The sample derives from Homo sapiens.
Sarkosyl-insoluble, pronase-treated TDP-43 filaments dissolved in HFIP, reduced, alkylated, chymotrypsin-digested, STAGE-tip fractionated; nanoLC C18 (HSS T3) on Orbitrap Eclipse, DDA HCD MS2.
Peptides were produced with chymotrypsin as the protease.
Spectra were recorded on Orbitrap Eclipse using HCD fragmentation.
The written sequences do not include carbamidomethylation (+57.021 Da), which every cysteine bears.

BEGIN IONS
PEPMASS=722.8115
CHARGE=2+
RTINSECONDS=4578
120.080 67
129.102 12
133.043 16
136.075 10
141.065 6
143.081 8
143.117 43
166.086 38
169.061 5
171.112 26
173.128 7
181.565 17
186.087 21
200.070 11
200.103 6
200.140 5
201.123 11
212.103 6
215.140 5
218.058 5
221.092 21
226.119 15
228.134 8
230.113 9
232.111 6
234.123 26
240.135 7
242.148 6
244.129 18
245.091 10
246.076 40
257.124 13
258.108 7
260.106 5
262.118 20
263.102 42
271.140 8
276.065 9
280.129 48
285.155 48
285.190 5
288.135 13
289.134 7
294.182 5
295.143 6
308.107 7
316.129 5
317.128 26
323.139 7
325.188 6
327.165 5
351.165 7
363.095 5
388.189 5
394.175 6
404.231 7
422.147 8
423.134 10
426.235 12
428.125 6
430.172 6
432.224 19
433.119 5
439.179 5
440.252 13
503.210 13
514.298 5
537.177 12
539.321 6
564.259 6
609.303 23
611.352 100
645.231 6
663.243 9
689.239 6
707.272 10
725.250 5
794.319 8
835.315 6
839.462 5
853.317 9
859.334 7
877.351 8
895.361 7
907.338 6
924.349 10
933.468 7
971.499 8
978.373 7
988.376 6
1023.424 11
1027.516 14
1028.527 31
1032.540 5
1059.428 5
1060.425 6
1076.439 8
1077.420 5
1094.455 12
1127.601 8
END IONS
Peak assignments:
166.086 y1
280.129 y2
351.165 y3
171.112 b2
285.155 b3
432.224 b4
794.319 b7
895.361 b8
1023.424 b9
1094.455 b10
262.118 y2-18
263.102 y2-17
877.351 b8-18
1076.439 b10-18
1077.420 b10-17
143.117 a2
404.231 a4
257.124 internal AAN
271.140 internal QAA
363.095 internal CDS
422.147 internal NFC
423.134 internal FCD
537.177 internal NFCD
120.080 imm(F)
133.043 imm(C(cam))
Proposed sequence: GINFCDSTQAANF
How sure: high, 99%
Runners-up: n/a
Bonds covered: 9 of 12; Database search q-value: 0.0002; Source protein: AP-3 complex subunit beta-2 (AP3B2, Q13367); Neutral mass: 1443.608 Da